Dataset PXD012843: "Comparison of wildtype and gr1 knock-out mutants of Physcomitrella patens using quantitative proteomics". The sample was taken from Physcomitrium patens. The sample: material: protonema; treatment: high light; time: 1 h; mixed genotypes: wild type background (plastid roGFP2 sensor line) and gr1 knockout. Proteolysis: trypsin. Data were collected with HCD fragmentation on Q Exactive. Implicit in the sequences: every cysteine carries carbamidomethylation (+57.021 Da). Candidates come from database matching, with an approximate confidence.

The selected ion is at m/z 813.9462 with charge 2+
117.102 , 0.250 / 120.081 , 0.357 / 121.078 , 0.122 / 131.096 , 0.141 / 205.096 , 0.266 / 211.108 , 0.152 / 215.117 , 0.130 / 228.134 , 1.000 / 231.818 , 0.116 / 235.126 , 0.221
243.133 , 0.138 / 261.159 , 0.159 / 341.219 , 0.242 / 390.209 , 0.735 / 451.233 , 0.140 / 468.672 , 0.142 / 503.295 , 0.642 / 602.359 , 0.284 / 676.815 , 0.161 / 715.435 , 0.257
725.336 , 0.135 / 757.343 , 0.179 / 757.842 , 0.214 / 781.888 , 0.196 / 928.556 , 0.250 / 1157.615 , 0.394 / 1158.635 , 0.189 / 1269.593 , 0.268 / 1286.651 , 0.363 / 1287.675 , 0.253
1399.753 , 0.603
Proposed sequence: VQLENDNVLVIGGTR 99%
Modifications: none; Elemental formula: C69H119N21O24; Explained intensity: 58%; From protein: SHSP domain-containing protein (LOC112274557, A9RTI7); Organism: Physcomitrium patens; Observed mass: 1625.878 Da
Fragment ions:
b2	228.134
y4	390.209
y5	503.295
y13	1399.753
y11	1157.615
y12	1286.651
y6	602.359
y7	715.435
y9	928.556
b3	341.219
b2-NH3	211.108
internal LE	243.133